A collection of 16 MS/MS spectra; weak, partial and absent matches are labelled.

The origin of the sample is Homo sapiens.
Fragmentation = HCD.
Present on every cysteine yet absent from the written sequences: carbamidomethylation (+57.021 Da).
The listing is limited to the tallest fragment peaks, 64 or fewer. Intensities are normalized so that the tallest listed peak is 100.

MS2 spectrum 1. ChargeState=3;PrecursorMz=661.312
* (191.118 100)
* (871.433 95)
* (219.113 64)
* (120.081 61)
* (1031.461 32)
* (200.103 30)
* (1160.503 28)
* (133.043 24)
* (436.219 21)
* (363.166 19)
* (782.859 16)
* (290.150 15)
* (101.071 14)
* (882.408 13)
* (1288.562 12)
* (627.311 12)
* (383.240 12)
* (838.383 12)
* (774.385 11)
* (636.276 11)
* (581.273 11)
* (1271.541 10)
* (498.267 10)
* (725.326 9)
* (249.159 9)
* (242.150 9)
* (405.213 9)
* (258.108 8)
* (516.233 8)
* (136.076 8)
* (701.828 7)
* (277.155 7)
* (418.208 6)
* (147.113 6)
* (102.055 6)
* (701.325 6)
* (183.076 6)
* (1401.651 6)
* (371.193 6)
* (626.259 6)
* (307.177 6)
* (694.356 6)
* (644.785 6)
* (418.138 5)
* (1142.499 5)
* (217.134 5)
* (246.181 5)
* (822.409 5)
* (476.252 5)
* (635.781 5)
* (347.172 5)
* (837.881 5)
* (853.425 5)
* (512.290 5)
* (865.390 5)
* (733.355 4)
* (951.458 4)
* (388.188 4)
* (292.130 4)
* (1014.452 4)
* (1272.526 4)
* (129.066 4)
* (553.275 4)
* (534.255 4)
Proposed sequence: AFAQYLQQ(+0.98)CPFEDHVK
Probability correct: 99%
Matched peaks: 101.071 imm. Q, 102.055 imm. E, 120.081 imm. F, 133.043 imm. C(cam), 136.076 imm. Y, 147.113 y1+, 191.118 a2+, 200.103 AQ internal, 219.113 b2+, 242.150 LQ internal, 246.181 y2+, 249.159 YL-CO internal, 258.108 QQ(+0.98) internal, 277.155 YL internal, 290.150 b3+, 292.130 QY internal, 347.172 FAQ internal, 363.166 AQY internal, 371.193 LQQ(+0.98) internal, 383.240 y3+, 405.213 QYL internal, 418.138 QQ(+0.98)C internal, 418.208 b4+, 436.219 y7++, 476.252 AQYL internal, 498.267 y4+, 516.233 y8++, 534.255 YLQQ(+0.98) internal, 553.275 a5+, 581.273 b5+, 626.259 PFEDH internal, 627.311 y5+, 635.781 y10-H2O++, 636.276 y10-NH3++, 644.785 y10++, 694.356 b6+, 701.325 y11++, 701.828 y11++ isotope, 725.326 PFEDHV internal, 774.385 y6+, 782.859 y12++, 822.409 b7+, 837.881 y13-H2O++, 838.383 y13-NH3++, 853.425 y7-H2O+, 871.433 y7+, 882.408 y14++, 951.458 b8+, 1031.461 y8+, 1142.499 y9-H2O+, 1160.503 y9+, 1271.541 y10-NH3+, 1288.562 y10+, 1401.651 y11+

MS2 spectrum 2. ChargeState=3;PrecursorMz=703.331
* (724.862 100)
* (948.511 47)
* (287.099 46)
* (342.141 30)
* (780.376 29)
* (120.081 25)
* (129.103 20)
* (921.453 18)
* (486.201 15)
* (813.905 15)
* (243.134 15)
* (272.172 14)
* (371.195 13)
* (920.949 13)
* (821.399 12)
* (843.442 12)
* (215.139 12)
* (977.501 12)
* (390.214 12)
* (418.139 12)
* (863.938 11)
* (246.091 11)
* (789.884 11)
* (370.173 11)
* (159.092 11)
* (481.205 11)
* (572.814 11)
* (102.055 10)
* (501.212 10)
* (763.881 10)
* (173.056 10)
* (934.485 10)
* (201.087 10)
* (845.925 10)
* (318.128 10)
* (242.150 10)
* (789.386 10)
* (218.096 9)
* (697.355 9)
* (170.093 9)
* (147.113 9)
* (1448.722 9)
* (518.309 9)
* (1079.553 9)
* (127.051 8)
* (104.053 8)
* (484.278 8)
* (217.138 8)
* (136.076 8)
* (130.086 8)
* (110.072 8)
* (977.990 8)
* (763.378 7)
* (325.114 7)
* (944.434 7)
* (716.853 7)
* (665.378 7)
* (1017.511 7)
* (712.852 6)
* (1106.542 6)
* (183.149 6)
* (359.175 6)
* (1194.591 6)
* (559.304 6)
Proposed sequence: GDNMLEPSANMPWFKGWK
Probability correct: 99%
Matched peaks: 102.055 imm. E, 104.053 imm. M, 120.081 imm. F, 129.103 y1-H2O+, 130.086 y1-NH3+, 147.113 y1+, 159.092 imm. W, 173.056 b2+, 215.139 LE-CO internal, 218.096 NM-CO internal, 243.134 LE internal, 246.091 NM internal, 287.099 b3+, 359.175 NML internal, 370.173 PSAN internal, 390.214 y3+, 418.139 b4+, 501.212 PSANM internal, 518.309 y4+, 559.304 PWFK internal, 665.378 y5+, 724.862 y12++, 780.376 y13-H2O++, 789.386 y13++, 789.884 y13++ isotope, 845.925 y14++, 948.511 y7+, 1079.553 y8+, 1448.722 y12+

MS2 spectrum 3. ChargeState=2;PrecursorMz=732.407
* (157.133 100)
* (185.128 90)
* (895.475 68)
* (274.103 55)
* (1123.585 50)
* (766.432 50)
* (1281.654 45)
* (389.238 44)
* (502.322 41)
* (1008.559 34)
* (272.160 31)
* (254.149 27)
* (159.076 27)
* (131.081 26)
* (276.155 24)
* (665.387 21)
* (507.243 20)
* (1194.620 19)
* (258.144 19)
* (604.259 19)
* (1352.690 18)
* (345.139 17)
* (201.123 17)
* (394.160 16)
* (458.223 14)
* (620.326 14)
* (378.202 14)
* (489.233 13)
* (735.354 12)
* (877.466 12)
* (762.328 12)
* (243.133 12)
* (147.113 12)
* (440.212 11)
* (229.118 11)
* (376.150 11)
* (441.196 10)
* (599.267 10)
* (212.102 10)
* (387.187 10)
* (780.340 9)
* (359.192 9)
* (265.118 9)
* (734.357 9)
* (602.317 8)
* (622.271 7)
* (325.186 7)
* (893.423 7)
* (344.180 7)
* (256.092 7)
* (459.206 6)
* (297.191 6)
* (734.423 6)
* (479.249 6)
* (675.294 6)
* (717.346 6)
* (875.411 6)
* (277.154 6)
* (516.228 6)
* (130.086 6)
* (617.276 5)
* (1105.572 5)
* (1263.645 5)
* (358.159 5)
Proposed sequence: IVGAN(+0.98)IETYLLEK
Probability correct: 99%
Matched peaks: 130.086 y1-NH3+, 147.113 y1+, 258.144 y2-H2O+, 276.155 y2+, 344.180 IET internal, 358.159 N(+0.98)IE internal, 376.150 ETY-H2O internal, 378.202 TYL internal, 389.238 y3+, 394.160 ETY internal, 459.206 N(+0.98)IET internal, 502.322 y4+, 507.243 IETY internal, 665.387 y5+, 766.432 y6+, 877.466 y7-H2O+, 895.475 y7+, 1008.559 y8+, 1105.572 y9-H2O+, 1123.585 y9+, 1194.620 y10+

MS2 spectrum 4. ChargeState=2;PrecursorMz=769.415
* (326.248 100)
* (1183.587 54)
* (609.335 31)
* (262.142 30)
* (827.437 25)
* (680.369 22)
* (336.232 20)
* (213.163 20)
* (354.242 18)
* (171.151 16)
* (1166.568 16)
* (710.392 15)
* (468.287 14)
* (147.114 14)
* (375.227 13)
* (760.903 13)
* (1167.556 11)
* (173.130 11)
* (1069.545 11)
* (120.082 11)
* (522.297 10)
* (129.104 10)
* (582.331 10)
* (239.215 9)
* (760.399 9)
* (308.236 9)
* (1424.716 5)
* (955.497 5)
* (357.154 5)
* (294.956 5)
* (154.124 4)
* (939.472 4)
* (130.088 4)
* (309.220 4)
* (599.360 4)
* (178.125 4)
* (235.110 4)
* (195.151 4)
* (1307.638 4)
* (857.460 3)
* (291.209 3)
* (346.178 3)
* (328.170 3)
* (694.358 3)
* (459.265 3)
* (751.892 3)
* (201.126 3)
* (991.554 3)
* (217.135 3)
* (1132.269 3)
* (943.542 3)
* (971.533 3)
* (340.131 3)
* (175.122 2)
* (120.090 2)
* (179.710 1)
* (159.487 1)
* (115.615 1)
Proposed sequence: (+42.01)-KALNNKFASFIDK
Probability correct: 95%
Matched peaks: 120.082 imm. F, 129.104 y1-H2O+, 130.088 y1-NH3+, 147.114 y1+, 262.142 y2+, 375.227 y3+, 522.297 y4+, 609.335 y5+, 680.369 y6+, 827.437 y7+

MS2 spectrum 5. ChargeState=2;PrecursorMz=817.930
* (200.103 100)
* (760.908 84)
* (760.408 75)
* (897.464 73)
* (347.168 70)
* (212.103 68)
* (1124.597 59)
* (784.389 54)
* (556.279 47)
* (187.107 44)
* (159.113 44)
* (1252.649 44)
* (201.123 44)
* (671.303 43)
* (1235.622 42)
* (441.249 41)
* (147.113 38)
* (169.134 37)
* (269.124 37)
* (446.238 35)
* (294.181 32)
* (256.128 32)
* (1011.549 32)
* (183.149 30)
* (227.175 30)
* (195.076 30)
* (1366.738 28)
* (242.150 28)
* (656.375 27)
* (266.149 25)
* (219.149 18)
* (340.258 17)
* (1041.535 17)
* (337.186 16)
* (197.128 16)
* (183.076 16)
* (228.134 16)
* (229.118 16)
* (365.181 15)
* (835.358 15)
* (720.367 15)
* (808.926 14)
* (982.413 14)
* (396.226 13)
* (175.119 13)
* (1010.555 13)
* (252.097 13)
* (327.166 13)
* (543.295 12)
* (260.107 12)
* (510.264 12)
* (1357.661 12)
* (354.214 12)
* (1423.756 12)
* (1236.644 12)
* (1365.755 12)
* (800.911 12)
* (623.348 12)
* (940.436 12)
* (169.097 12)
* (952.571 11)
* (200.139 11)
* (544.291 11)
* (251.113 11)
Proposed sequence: (+43.01)-PELQNLLLDDFFK
Probability correct: 90%
Matched peaks: 147.113 y1+, 252.097 b2-H2O+, 294.181 y2+, 340.258 LLL internal, 365.181 b3-H2O+, 441.249 y3+, 556.279 y4+, 671.303 y5+, 720.367 b6-H2O+, 784.389 y6+, 808.926 prec-H2O++, 897.464 y7+, 1010.555 y8+, 1124.597 y9+, 1235.622 y10-NH3+, 1252.649 y10+

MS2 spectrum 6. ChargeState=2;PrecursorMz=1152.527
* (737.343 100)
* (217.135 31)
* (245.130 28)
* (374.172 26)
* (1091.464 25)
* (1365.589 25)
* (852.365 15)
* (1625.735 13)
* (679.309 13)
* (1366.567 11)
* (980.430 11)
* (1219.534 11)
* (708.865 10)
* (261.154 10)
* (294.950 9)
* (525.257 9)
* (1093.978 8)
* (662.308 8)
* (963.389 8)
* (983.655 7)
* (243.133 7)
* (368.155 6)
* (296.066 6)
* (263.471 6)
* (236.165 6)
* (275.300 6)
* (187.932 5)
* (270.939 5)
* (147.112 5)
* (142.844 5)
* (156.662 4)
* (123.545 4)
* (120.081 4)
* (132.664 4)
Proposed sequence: MLEFSAFLEQQQDPDTYNK
Probability correct: 99%
Matched peaks: 120.081 imm. F, 147.112 y1+, 217.135 a2+, 243.133 LE internal, 245.130 b2+, 261.154 y2+, 374.172 b3+, 679.309 b6+, 737.343 y6+, 852.365 y7+, 980.430 y8+, 1091.464 y9-NH3+, 1365.589 y11+, 1625.735 y13+

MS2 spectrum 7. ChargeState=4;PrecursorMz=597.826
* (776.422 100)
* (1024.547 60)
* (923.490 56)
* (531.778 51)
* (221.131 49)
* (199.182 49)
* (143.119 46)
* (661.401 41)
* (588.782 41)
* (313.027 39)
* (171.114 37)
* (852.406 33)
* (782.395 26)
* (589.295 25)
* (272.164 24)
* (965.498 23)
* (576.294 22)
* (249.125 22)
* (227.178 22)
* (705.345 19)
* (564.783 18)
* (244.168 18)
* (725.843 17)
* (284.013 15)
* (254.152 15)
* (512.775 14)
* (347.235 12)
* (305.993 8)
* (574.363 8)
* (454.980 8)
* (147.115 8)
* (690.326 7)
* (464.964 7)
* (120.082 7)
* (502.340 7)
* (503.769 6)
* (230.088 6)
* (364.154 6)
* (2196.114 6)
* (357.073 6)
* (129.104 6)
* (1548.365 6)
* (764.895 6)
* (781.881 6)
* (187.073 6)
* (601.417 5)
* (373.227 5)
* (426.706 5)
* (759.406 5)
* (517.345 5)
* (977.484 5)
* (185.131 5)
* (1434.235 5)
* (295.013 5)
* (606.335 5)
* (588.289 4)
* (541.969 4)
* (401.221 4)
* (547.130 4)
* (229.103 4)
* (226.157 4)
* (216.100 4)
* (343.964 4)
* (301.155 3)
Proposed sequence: (+42.01)-ANEPPLVFVGKGITFDSGGISIK
Probability correct: 90%
Matched peaks: 120.082 imm. F, 129.104 y1-H2O+, 147.115 y1+, 254.152 GIT-H2O internal, 272.164 GIT internal, 347.235 y3+, 364.154 TFD internal, 503.769 y10-H2O++, 512.775 y10++, 517.345 y5+, 574.363 y6+, 661.401 y7+, 759.406 y8-NH3+, 776.422 y8+, 923.490 y9+, 1024.547 y10+

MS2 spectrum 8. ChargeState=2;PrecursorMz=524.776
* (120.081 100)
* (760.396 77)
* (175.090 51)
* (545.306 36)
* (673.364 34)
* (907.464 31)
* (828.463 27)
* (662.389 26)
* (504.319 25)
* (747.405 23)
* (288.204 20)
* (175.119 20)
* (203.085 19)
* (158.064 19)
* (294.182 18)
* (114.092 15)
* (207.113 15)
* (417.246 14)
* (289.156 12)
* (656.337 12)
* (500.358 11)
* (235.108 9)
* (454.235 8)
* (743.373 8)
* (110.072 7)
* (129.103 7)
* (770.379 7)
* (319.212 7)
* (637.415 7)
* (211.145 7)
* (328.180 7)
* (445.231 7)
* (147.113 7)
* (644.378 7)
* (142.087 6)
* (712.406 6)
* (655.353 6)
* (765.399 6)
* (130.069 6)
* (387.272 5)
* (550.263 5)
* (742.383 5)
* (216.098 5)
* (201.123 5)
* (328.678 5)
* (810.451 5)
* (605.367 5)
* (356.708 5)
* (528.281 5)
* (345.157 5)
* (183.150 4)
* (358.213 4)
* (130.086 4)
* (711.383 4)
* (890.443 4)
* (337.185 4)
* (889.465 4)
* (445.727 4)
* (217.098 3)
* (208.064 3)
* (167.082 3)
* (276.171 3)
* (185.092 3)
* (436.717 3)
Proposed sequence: (+42.01)-VFSQQELR
Probability correct: 99%
Matched peaks: 114.092 a1+, 120.081 imm. F, 142.087 b1+, 175.119 y1+, 207.113 FS-CO internal, 216.098 SQ internal, 217.098 FS-H2O internal, 235.108 FS internal, 288.204 y2+, 289.156 b2+, 328.180 y5-H2O++, 337.185 y5++, 417.246 y3+, 445.231 y7-H2O++, 445.727 y7-NH3++, 454.235 y7++, 528.281 y4-NH3+, 545.306 y4+, 655.353 y5-H2O+, 656.337 y5-NH3+, 673.364 y5+, 742.383 y6-H2O+, 743.373 y6-NH3+, 760.396 y6+, 890.443 y7-NH3+, 907.464 y7+

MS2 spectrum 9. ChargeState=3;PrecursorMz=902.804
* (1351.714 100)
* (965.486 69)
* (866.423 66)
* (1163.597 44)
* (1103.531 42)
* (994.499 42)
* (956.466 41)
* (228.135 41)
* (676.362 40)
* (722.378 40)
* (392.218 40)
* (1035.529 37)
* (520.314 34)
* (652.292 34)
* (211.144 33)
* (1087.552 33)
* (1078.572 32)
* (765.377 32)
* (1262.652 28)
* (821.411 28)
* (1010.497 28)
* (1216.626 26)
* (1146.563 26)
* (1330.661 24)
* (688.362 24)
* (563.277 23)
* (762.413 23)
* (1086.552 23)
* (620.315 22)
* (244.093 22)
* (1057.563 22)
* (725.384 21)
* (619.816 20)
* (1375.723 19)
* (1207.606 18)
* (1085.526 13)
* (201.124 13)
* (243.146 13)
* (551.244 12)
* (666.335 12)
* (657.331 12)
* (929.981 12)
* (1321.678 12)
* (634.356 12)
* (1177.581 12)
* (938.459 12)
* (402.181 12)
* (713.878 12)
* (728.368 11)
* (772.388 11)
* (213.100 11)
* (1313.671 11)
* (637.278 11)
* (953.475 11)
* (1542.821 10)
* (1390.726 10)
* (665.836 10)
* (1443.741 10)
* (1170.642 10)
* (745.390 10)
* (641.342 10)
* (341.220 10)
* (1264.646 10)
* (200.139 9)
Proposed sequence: EVKGDLENAFLNLVQCIQNKPLY picked at isotope +1
Probability correct: 90%
Matched peaks: 201.124 a2+, 341.220 LNL internal, 392.218 y3+, 402.181 QCI internal, 520.314 y4+, 634.356 y5+, 657.331 b12-NH3++, 665.836 b12++, 666.335 b12++ isotope, 688.362 y11++, 713.878 b13-NH3++, 722.378 b13++, 745.390 y12++, 762.413 y6+, 938.459 b9-H2O+, 956.466 b9+, 1035.529 y8+, 1085.526 b10-H2O+, 1103.531 b10+, 1146.563 y9-NH3+, 1163.597 y9+, 1216.626 b11+, 1262.652 y10+, 1330.661 b12+, 1375.723 y11+, 1443.741 b13+, 1542.821 b14+

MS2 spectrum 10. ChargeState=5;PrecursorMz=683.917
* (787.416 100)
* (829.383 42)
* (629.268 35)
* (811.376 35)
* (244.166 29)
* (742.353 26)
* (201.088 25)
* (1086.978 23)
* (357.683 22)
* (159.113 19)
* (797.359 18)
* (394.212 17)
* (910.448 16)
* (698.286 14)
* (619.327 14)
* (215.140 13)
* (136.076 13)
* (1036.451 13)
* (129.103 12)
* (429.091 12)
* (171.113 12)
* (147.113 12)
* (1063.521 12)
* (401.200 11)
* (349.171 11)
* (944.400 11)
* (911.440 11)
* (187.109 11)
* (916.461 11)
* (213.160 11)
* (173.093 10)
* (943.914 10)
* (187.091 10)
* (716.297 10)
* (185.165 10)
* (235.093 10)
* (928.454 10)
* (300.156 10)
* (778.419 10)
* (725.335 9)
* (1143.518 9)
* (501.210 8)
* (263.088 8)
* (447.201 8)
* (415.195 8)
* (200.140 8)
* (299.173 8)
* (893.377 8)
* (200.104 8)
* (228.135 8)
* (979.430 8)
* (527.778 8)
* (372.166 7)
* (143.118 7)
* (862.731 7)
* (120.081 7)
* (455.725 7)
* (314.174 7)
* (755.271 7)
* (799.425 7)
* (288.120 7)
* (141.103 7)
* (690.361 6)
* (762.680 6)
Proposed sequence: AYHEQLSVAEITNACFEPANQMVKCDPRH
Probability correct: 90%
Matched peaks: 120.081 imm. F, 136.076 imm. Y, 300.156 VAE internal, 314.174 AEI internal, 372.166 b3+, 415.195 b7++, 455.725 b8-H2O++, 501.210 b4+, 629.268 b5+, 742.353 b6+, 811.376 b7-H2O+, 829.383 b7+, 910.448 b8-H2O+, 928.454 b8+

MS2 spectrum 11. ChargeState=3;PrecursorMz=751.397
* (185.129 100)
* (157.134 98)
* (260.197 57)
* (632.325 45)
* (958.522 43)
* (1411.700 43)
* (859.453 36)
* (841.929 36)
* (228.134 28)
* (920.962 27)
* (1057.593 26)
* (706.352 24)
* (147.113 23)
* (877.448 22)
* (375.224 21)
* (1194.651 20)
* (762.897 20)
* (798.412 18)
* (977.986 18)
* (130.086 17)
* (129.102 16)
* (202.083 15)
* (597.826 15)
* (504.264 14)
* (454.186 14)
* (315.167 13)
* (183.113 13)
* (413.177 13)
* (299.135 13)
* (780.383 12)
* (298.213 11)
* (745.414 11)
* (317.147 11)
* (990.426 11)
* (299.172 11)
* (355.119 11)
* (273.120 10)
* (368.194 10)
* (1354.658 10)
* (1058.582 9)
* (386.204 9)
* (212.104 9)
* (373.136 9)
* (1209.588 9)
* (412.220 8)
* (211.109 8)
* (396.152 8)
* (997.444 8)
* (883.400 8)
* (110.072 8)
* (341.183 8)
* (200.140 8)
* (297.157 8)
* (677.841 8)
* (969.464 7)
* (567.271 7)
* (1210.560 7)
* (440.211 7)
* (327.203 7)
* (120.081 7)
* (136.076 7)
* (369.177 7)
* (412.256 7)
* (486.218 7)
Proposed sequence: LALNSASAIGCHVVNIGAEDLK
Probability correct: 99%
Matched peaks: 110.072 imm. H, 129.102 y1-H2O+, 130.086 y1-NH3+, 147.113 y1+, 157.134 a2+, 185.129 b2+, 200.140 LN-CO internal, 202.083 NS internal, 228.134 LN internal, 260.197 y2+, 273.120 NSA internal, 297.157 LNS-H2O internal, 298.213 b3+, 299.172 ALN internal, 315.167 LNS internal, 317.147 SASA internal, 327.203 VNI internal, 355.119 GCH internal, 373.136 GAED internal, 375.224 y3+, 386.204 ALNS internal, 412.256 b4+, 454.186 GCHV internal, 504.264 y4+, 597.826 y11++, 632.325 y6+, 677.841 y12++, 706.352 y13++, 745.414 y7+, 762.897 y14++, 798.412 y15++, 841.929 y16++, 859.453 y8+, 877.448 y17++, 920.962 y18++, 958.522 y9+, 969.464 y19-NH3++, 977.986 y19++, 1057.593 y10+, 1194.651 y11+, 1411.700 y13+

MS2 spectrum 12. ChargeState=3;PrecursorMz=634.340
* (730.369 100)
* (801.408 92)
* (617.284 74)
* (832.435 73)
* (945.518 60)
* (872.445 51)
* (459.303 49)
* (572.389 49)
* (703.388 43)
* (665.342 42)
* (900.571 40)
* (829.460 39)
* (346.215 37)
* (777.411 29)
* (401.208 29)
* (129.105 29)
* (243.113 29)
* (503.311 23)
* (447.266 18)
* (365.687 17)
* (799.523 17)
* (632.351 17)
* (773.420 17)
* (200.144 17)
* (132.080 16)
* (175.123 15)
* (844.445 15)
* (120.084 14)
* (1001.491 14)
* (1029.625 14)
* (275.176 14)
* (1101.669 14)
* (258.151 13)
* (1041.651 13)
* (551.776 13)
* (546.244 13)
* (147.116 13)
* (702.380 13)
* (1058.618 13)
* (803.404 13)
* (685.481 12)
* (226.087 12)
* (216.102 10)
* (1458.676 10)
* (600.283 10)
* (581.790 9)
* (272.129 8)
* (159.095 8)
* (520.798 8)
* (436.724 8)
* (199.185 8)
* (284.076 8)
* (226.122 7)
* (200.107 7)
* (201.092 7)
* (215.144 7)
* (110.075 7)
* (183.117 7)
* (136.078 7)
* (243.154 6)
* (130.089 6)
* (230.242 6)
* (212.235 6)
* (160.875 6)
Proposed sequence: REMEALAAETNLLLAQK
Probability correct: 90%
Matched peaks: 129.105 y1-H2O+, 130.089 y1-NH3+, 147.116 y1+, 258.151 y2-NH3+, 272.129 AAE internal, 275.176 y2+, 346.215 y3+, 365.687 b6++, 401.208 b7++, 436.724 b8++, 459.303 y4+, 546.244 b4+, 551.776 b10++, 572.389 y5+, 600.283 b11-NH3++, 617.284 b5+, 665.342 b12++, 730.369 b6+, 799.523 y7+, 801.408 b7+, 844.445 a8+, 872.445 b8+, 900.571 y8+, 1001.491 b9+

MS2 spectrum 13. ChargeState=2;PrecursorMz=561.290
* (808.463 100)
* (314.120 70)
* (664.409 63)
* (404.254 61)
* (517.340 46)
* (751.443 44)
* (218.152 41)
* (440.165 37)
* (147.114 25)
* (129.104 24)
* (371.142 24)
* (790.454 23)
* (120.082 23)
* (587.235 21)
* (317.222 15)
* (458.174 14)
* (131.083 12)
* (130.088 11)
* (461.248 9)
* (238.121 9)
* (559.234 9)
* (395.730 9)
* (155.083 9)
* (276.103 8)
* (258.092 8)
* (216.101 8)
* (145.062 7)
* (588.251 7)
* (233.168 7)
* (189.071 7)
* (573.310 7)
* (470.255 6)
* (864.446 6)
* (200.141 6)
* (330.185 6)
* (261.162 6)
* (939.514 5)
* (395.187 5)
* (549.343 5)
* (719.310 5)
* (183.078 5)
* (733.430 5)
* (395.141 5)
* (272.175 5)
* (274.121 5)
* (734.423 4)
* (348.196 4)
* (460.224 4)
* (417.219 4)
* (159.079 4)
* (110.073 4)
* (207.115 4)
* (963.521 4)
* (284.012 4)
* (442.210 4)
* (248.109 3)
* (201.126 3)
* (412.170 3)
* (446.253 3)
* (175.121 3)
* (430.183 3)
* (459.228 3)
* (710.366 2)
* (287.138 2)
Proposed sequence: (-17.03)-QAMGSFLSVAK
Probability correct: 99%
Matched peaks: 120.082 imm. F, 129.104 y1-H2O+, 130.088 y1-NH3+, 145.062 GS internal, 147.114 y1+, 155.083 a2+, 183.078 b2+, 189.071 MG internal, 200.141 y2-H2O+, 201.126 y2-NH3+, 218.152 y2+, 233.168 FL-CO internal, 258.092 MGS-H2O internal, 261.162 FL internal, 276.103 MGS internal, 314.120 b3+, 317.222 y3+, 330.185 SFL-H2O internal, 348.196 SFL internal, 371.142 b4+, 395.730 y8-H2O++, 404.254 y4+, 440.165 b5-H2O+, 458.174 b5+, 461.248 y9-H2O++, 470.255 y9++, 517.340 y5+, 587.235 b6-H2O+, 664.409 y6+, 733.430 y7-H2O+, 751.443 y7+, 790.454 y8-H2O+, 808.463 y8+, 939.514 y9+

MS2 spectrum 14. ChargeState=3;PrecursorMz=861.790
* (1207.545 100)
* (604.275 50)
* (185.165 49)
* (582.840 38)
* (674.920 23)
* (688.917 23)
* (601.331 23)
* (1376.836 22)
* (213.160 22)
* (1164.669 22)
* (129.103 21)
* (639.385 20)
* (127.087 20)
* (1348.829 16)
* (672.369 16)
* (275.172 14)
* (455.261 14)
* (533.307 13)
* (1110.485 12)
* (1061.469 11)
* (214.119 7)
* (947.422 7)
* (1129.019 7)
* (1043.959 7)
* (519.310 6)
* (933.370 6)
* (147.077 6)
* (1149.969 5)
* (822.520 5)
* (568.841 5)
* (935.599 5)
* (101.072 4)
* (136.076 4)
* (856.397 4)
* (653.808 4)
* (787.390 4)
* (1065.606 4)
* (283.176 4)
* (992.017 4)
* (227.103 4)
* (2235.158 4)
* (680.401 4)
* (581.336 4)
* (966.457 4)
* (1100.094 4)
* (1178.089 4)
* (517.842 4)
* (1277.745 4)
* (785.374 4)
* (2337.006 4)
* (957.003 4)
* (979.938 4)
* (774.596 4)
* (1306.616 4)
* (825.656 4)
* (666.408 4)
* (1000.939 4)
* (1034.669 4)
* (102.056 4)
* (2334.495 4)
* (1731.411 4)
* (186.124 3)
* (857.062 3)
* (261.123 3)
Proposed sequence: LVPRKDLLVENVPYCDAPTQKQ
Probability correct: 99%
Matched peaks: 101.072 imm. Q, 102.056 imm. E, 136.076 imm. Y, 147.077 y1+, 185.165 a2+, 186.124 NV-CO internal, 213.160 b2+, 214.119 NV internal, 261.123 PY internal, 275.172 y2+, 455.261 PTQK internal, 517.842 b9++, 601.331 y5+, 604.275 y10++, 639.385 b11++, 653.808 y11++, 672.369 y6+, 680.401 b12-NH3++, 688.917 b12++, 787.390 y7+, 822.520 b7+, 935.599 b8+, 947.422 y8+, 992.017 b17++, 1034.669 b9+, 1110.485 y9+, 1207.545 y10+, 1277.745 b11+, 1306.616 y11+, 1348.829 a12+, 1376.836 b12+

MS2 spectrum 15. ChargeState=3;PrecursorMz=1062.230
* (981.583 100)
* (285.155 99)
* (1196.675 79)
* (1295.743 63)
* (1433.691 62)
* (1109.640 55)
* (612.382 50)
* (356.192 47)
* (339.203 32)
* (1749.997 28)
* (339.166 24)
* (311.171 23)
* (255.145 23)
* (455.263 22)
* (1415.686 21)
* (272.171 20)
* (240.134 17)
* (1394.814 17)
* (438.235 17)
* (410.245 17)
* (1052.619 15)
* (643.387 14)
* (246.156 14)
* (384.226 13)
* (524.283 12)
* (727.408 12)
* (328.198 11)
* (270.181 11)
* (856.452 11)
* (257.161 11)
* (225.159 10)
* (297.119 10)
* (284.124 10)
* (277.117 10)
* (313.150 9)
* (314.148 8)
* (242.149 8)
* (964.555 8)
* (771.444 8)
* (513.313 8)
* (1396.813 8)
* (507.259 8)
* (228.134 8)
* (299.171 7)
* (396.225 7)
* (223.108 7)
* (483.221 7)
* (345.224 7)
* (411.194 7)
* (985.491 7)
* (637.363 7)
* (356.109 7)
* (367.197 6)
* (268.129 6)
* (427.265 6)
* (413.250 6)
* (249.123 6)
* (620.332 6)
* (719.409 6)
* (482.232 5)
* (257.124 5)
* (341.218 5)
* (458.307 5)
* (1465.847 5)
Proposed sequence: YMGLSLNEEEIRANVAVVSGAPLQGQLVAR
Probability correct: 90%
Matched peaks: 246.156 y2+, 270.181 VAV internal, 285.155 ANV internal, 299.171 LQG internal, 313.150 SGAP internal, 314.148 QGQ internal, 328.198 y3-NH3+, 339.203 PLQ internal, 341.218 QLV internal, 345.224 y3+, 356.192 ANVA internal, 384.226 NVAV internal, 396.225 PLQG internal, 458.307 y4+, 524.283 PLQGQ internal, 637.363 PLQGQL internal, 643.387 y6+, 771.444 y7+, 964.555 y9-NH3+, 981.583 y9+, 1052.619 y10+, 1109.640 y11+, 1196.675 y12+, 1295.743 y13+, 1394.814 y14+, 1465.847 y15+, 1749.997 y18+

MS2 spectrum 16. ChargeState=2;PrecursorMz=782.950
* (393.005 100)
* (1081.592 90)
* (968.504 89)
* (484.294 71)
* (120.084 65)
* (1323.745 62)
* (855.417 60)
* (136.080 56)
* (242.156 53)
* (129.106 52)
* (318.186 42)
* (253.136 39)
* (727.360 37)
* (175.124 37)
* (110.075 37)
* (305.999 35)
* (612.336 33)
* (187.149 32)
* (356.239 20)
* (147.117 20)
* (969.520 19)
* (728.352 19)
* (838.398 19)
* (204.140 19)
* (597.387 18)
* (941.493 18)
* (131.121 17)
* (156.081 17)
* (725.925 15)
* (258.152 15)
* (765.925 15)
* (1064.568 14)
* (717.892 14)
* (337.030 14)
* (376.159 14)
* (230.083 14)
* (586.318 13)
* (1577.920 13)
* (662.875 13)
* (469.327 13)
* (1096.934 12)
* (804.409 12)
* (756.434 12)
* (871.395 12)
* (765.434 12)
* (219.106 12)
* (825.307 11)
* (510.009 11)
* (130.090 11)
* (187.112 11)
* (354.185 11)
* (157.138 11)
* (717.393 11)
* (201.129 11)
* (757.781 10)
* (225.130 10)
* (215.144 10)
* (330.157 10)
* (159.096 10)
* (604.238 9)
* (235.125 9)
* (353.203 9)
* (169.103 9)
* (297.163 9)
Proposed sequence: KVQKLLQDFFNGK
Probability correct: 60%
Matched peaks: -